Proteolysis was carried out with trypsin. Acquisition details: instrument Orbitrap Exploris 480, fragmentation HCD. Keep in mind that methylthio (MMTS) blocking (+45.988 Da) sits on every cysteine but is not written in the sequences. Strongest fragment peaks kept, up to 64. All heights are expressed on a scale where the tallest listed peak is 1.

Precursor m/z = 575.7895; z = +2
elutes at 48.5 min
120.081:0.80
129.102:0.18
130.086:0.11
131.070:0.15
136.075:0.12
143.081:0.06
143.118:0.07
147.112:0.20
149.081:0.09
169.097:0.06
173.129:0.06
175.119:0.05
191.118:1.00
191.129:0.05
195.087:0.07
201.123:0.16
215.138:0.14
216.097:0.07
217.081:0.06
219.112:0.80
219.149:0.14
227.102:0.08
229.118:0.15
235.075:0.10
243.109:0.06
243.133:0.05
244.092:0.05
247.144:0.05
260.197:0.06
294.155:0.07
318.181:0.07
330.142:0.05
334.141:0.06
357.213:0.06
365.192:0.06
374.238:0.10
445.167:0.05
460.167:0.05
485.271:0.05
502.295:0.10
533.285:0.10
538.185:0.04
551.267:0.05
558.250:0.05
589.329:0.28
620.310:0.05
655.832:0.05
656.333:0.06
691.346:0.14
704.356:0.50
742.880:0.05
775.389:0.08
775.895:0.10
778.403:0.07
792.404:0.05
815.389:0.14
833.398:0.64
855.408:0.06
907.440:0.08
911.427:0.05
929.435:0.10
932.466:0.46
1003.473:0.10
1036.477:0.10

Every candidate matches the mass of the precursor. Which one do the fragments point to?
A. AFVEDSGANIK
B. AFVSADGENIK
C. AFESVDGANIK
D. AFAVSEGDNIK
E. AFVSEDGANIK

The peptide is AFVEDSGANIK (A). Count the b and y ions that match: 10 for A, 7 for B, 6 for C, 5 for D and 8 for E.

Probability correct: 0.99
Explained peaks:
120.081 immonium F
129.102 y1-H2O
130.086 y1-NH3
147.112 y1
191.118 a2
201.123 int VE-CO
216.097 int SGA
219.112 b2
219.149 int FV-CO
229.118 int VE
243.109 int GAN
247.144 int FV
260.197 y2
318.181 b3
330.142 int SGAN
357.213 y3-NH3
374.238 y3
485.271 y5-NH3
502.295 y5
589.329 y6
704.356 y7
815.389 y8-H2O
833.398 y8
932.466 y9